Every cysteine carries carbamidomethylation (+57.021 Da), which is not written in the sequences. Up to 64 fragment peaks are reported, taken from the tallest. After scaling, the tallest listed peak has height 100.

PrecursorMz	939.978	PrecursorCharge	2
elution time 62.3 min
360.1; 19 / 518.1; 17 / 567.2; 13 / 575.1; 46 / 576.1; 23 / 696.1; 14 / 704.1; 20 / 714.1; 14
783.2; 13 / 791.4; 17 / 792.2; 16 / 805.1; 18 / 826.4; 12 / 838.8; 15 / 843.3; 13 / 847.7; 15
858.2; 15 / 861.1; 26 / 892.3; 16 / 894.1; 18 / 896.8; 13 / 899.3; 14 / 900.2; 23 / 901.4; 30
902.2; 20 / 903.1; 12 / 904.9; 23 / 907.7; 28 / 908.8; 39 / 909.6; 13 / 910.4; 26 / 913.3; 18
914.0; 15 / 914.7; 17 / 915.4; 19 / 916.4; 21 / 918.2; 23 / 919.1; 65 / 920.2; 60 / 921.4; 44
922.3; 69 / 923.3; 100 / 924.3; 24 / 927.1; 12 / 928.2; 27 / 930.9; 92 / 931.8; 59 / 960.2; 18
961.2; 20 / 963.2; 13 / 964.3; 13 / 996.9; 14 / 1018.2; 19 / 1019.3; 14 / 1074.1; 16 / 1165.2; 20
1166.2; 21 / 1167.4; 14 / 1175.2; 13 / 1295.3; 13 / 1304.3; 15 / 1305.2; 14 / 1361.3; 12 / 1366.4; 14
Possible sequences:
* TVEALAEFVNTEGGTNVK: highly likely, 90%
Formula: C81H131N21O30
Backbone bonds with an ion: 8 of 17
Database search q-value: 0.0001
Ions assigned: y3 +NVK at 360.1; y5 +GT at 518.1; y6 +G at 575.1; y7 +E at 704.1; y8 +T at 805.1; y9 +N at 919.1; y10 +V at 1018.2; y11 +F at 1165.2; b7 at 714.1; b8 +F at 861.1; b9 +V at 960.2; b10 +N at 1074.1; b11 +T at 1175.2; b12 +E at 1304.3; b13 +G at 1361.3; b6-18 at 567.2; b7-18 at 696.1; b8-18 at 843.3; precursor-18(2+) at 930.9; y6+i at 576.1; y10+i at 1019.3; b12+i at 1305.2

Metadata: The peptides result from digestion with trypsin. Fragmentation type: CID. Fragments were measured at unit resolution, so match them within 0.5 m/z.